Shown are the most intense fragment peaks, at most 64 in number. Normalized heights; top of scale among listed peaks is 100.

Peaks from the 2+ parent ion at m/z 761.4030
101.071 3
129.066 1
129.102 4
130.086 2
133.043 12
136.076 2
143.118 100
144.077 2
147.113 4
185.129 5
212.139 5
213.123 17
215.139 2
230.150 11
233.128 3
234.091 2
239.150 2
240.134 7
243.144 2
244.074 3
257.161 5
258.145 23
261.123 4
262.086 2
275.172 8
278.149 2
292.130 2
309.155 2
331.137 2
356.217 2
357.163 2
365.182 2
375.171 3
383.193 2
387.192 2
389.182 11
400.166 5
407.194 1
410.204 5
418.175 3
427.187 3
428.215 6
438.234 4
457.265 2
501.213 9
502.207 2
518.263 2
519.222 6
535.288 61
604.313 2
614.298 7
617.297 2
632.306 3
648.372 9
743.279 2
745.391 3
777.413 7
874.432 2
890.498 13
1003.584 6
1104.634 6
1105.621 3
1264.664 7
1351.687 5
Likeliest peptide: (+57.02)-LSC(+57.02)TILEIPYQK
Estimated confidence: probable, 85%
Alternative assignments: anything else [unlikely, 15%]
Mods: carbamidomethylation on the N-terminus and carbamidomethylation on C3 | Backbone bonds with an ion: 11 of 11 | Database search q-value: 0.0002 | Protein match: Serpin A12 (SERPINA12, Q8IW75) | Protein's organism: Homo sapiens | Observed mass: 1520.791 Da | Residues whose order the peaks leave open: none
Peaks accounted for: a1 143.118, y4 535.288, b2 258.145, y7 890.498, imm(C(cam)) 133.043, int(PYQ) 389.182, a2 230.150, b4-H2O 501.213, y5 648.372, y2 275.172, b5-H2O 614.298, b2-H2O 240.134, y6 777.413, y10 1264.664, b4 519.222, y8 1003.584, y9 1104.634, y11 1351.687, y2-H2O 257.161, b3-H2O 400.166, y1-H2O 129.102, y1 147.113, int(PY) 261.123, y3 438.234, b5 632.306, int(PY-CO) 233.128, b6 745.391, b3 418.175, imm(Q) 101.071, int(C(+57.02)TI) 375.171, int(C(+57.02)T-H2O) 244.074, y4-NH3 518.263, int(C(+57.02)T) 262.086, b7 874.432, y1-NH3 130.086, imm(Y) 136.076, int(ILE) 356.217, int(C(+57.02)T-CO) 234.091, int(TILE) 457.265, int(YQ) 292.130, int(TI) 215.139, a5 604.313

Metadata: The sample under study is from Homo sapiens. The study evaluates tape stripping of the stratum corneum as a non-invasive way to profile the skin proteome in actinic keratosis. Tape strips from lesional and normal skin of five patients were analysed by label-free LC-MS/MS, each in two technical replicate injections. The peptides result from digestion with trypsin. Setup: Q Exactive, HCD.